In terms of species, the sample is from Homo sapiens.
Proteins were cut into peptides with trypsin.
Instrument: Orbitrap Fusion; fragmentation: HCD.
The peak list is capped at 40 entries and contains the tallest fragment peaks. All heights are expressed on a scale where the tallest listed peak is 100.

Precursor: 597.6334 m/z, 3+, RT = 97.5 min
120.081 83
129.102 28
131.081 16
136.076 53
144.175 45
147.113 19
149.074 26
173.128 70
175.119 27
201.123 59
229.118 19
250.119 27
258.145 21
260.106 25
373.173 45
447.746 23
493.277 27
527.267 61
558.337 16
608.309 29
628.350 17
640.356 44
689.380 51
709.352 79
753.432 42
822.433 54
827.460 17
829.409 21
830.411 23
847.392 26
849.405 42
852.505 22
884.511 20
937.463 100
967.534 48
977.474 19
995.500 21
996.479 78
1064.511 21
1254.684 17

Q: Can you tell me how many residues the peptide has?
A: 15 residues in total.

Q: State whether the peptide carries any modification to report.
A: Nope.

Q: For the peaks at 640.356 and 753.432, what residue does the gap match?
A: Observed difference: 113.076. Matching residue: leucine or isoleucine (L/I). Residue mass: 113.084.

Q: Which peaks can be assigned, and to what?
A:
175.119  y1
527.267  y4
640.356  y5
753.432  y6
852.505  y7
967.534  y8
1254.684  y11
830.411  y14^2
260.106  b2
136.076  imm(Y)

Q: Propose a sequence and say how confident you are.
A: MQNYSSIDVLLHQSR
Probability correct: 0.99

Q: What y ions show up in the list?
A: y1, y4, y5, y6, y7, y8, y11 and y14.